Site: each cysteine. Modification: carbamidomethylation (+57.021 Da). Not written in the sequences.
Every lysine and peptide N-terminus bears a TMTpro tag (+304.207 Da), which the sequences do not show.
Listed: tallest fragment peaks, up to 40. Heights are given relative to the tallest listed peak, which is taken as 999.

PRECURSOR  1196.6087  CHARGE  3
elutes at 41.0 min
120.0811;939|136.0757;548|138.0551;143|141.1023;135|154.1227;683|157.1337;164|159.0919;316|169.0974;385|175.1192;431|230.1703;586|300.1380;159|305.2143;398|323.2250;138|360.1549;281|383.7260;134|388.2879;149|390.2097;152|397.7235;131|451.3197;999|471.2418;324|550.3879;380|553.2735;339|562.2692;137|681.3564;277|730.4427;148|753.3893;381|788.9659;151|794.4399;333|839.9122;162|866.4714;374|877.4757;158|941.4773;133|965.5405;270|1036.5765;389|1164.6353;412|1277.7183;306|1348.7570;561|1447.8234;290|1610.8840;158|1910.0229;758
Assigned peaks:
120.0811  imm. F
136.0757  imm. Y
141.1023  int. PA-CO
169.0974  int. PA
175.1192  y1
300.1380  int. PAM
305.2143  intact tag
390.2097  y4
553.2735  y5
562.2692  int. PAMYV
681.3564  b3
730.4427  b4-CH4SO
753.3893  y7
794.4399  b4
866.4714  y8
877.4757  b5-CH4SO
941.4773  b5
965.5405  y9
1036.5765  y10
1164.6353  y11
1277.7183  y12
1348.7570  y13
1447.8234  y14
1610.8840  y15
1910.0229  y18
Top hit: M[Oxidation]TQIM[Oxidation]FETFNVPAMYVAIQAVLSLYASGR (0.99)
Modified residues: oxidation on M1 and oxidation on M5
Share of listed intensity explained: 64%
Neutral mass: 3586.804 Da
Stretches of unproven order: M1-Q3, F6-V11, P12-M14, S23-L24, A26-G28

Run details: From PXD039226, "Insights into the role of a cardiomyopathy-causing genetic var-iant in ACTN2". Species: Mus musculus. Experimental condition: strain: C57BL/6J; material: embryonic heart ventricle; time: embryonic day 15.5; multiplexed genotypes: wild type and homozygous Actn2 p.Met228Thr (6 each). The digesting enzyme was trypsin. For these measurements the instrument was Q Exactive HF.